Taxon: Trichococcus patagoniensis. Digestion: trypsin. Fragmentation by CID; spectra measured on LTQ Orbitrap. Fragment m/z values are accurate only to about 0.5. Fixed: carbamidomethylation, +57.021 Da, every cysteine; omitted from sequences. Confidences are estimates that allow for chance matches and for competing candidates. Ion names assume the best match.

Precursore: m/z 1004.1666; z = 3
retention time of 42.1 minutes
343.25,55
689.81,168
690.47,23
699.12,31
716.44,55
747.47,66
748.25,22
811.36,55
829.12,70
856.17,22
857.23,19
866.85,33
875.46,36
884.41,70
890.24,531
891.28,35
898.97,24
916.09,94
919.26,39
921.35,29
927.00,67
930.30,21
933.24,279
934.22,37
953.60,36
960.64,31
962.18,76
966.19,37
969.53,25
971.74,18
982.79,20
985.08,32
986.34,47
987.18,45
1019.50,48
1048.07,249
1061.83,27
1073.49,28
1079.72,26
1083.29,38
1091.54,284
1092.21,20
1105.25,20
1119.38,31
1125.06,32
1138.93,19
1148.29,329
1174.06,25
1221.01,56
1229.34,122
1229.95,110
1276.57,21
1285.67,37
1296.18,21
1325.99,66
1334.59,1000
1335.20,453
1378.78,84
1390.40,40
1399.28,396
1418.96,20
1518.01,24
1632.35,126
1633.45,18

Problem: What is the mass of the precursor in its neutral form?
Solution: 3009.478 Da, from (m/z − 1.00728) × 3.

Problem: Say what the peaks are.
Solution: {"y9": 1073.49, "y12": 1378.78, "y12++": 689.81, "y13++": 747.47, "y15++": 875.46, "y18++": 1019.50, "y19++": 1048.07, "y20++": 1091.54, "y21++": 1148.29, "y22++": 1229.34, "y24++": 1334.59, "y24+++": 890.24, "y25++": 1399.28, "y25+++": 933.24, "b6": 716.44, "b8": 916.09, "b15": 1632.35, "b18++": 969.53, "b23++": 1276.57, "b15 iso1": 1633.45}

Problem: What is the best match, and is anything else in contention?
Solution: NVEPLYLSGNSSQQDPHAWLDISNGIR (99%)

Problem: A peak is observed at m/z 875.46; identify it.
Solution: m/z 875.46 is labelled y15++, which refers to the last 15 residues (QQDPHAWLDISNGIR), charge 2+.

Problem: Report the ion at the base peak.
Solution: Ion: y24++. m/z: 1334.59. Corresponds to the last 24 residues (PLYLSGNSSQQDPHAWLDISNGIR), charge 2+.

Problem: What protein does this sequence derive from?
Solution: Iron/zinc/copper transport system substrate-binding protein (C8U37_10532, A0A2T5IMT8), residues 128 to 154.